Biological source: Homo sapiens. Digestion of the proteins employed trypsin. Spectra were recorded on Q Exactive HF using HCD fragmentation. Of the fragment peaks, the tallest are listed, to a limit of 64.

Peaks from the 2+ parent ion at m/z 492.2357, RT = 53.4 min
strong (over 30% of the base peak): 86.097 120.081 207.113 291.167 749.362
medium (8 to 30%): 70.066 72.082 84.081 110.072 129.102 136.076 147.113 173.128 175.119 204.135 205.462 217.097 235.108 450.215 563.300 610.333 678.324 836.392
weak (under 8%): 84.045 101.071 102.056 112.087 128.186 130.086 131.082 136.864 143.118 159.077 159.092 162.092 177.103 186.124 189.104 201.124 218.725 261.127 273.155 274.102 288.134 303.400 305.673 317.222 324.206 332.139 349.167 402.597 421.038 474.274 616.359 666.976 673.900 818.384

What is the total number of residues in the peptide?
8 residues long.

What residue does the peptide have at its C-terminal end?
Arginine, symbol R.

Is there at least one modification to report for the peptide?
Yes, the peptide is modified: propionamide on C7.

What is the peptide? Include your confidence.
{"FSADLTC(+71.04)R": 0.90}

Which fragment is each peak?
Imm-L/I 86.097
Imm-R-NH3 112.087
Imm-F 120.081
int SA-CO 131.082
int SA 159.077
y1 175.119
a2 207.113
b2-H2O 217.097
b2 235.108
int SAD 274.102
b3-H2O 288.134
y2-NH3 332.139
y2 349.167
y3 450.215
y4 563.300
y5 678.324
y6 749.362
y7-H2O 818.384
y7 836.392

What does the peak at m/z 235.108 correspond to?
m/z 235.108 = b2; the first 2 residues (FS), charge 1+.

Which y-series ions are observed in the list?
y1, y2, y3, y4, y5, y6 and y7.

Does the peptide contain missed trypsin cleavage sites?
Missed sites: 0.

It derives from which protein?
Transcription elongation factor SPT6 (SUPT6H, Q7KZ85), residues 1275 to 1282.